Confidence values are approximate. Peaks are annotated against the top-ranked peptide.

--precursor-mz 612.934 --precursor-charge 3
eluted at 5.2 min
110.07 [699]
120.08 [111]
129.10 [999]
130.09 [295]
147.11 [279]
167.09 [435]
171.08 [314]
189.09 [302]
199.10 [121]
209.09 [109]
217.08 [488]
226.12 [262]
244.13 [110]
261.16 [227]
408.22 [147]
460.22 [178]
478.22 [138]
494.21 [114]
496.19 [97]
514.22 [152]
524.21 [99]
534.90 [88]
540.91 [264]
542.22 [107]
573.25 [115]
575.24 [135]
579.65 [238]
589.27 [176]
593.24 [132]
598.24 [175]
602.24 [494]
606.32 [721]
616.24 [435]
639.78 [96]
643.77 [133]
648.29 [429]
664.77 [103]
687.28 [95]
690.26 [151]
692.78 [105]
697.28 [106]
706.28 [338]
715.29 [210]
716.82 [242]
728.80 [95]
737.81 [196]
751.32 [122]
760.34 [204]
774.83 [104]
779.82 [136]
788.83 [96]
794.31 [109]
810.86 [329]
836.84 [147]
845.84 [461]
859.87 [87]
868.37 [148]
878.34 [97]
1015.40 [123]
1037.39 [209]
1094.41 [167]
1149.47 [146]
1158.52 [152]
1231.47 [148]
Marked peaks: {"147.11": "y1 +K", "261.16": "y2 +N", "408.22": "y3 +F", "606.32": "y5 +PT", "1158.52": "y9", "648.29": "y10^2 +H", "716.82": "y11^2 +H", "760.34": "y12^2 +S", "810.86": "y13^2 +T", "540.91": "y13^3", "868.37": "y14^2 +D", "217.08": "b2 +TD", "542.22": "b5 +TSH", "794.31": "b7 +HD", "1037.39": "b9 +QD", "1231.47": "b10 +H[+57.0215]", "616.24": "b10^2", "664.77": "b11^2 +P", "715.29": "b12^2 +T", "788.83": "b13^2 +F", "845.84": "b14^2 +N", "130.09": "y1-17", "244.13": "y2-17", "639.78": "y10-17^2", "751.32": "y12-18^2", "859.87": "y14-17^2", "524.21": "b5-18", "706.28": "b12-18^2", "779.82": "b13-18^2", "836.84": "b14-18^2", "189.09": "a2", "514.22": "a5", "460.22": "internal PTFN", "110.07": "immonium H", "120.08": "immonium F"}
Top hit: TDTSHHDQDH[+57.0215]PTFNK
Certainty: 60%
Also possible: TDTSHHDQD[+57.0215]HPTFNK (10%)
Same sequence; the site is what is uncertain.
Precursor neutral mass: 1835.780 Da

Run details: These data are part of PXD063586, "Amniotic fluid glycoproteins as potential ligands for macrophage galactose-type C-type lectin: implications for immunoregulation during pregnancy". Organism of origin: Homo sapiens. Enzyme: trypsin. The mass spectrometer used for acquisition was Orbitrap Exploris 480.